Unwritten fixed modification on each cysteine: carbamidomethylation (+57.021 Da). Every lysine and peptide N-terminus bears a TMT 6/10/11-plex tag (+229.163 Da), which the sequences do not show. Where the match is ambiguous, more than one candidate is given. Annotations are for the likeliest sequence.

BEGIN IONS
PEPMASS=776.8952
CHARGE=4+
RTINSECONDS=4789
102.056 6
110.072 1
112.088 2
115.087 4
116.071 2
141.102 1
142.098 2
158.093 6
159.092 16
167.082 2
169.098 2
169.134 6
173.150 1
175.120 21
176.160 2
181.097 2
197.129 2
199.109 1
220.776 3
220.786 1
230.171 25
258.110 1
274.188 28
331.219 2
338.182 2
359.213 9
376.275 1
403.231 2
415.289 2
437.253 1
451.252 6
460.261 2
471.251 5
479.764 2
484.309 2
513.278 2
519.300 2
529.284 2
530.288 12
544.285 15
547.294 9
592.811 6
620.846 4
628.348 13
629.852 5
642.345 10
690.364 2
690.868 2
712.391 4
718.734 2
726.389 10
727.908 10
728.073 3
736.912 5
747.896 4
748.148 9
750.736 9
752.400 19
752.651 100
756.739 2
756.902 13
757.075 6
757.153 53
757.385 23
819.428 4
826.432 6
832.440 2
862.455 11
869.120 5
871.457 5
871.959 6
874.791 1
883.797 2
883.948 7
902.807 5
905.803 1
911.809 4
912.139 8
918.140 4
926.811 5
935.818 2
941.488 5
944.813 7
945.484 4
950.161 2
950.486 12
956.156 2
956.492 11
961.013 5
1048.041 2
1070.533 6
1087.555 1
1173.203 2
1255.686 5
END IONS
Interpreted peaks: 274.19 y2; 230.17 tag ion; 757.39 y6; 175.12 y1; 752.40 precursor-H3PO4++++; 159.09 imm(W); 544.29 b8++; 862.46 y13-H3PO4++; 726.39 b12++; 642.35 b10++; 547.29 b3; 359.21 b1; 883.95 b14++; 102.06 imm(E); 1070.53 b8-NH3; 451.25 b6++; 158.09 y1-NH3; 592.81 b9++; 941.49 b7-NH3; 471.25 b7-NH3++; 620.85 y9-H3PO4++; 819.43 b13++; 112.09 imm(R-NH3); 690.87 b11++; 519.30 a3; 331.22 a1; 479.76 b7++; 460.26 b2; 403.23 y3; 529.28 b3-H2O; 513.28 y4-H2O; 1087.56 b8
ID: ETSPTRGEPVPAWEGKS[+79.9663]PEQEVR
Assignment confidence: 0.99
Modified residues: phosphorylation on S17 | Formula: C126[13C]8H213N34[15N]2O46P | Calculated mass: 3103.5381 Da | Precursor error: +4.4 ppm | Share of listed intensity explained: 40% | Species: Mus musculus | Precursor neutral mass: 3103.552 Da | Residues whose order the peaks leave open: P4-R6, G15-S17, P18-Q20

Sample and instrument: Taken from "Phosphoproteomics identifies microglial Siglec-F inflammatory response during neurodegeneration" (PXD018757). Sampled organism(s): Mus musculus. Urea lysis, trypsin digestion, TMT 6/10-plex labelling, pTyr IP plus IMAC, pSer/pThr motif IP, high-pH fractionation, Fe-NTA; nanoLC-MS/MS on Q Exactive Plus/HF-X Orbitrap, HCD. Sample conditions: method: TMT labelled, phosphopeptide enrichment, LC-MS/MS. Enzyme used for proteolysis: trypsin. Acquired with HCD fragmentation.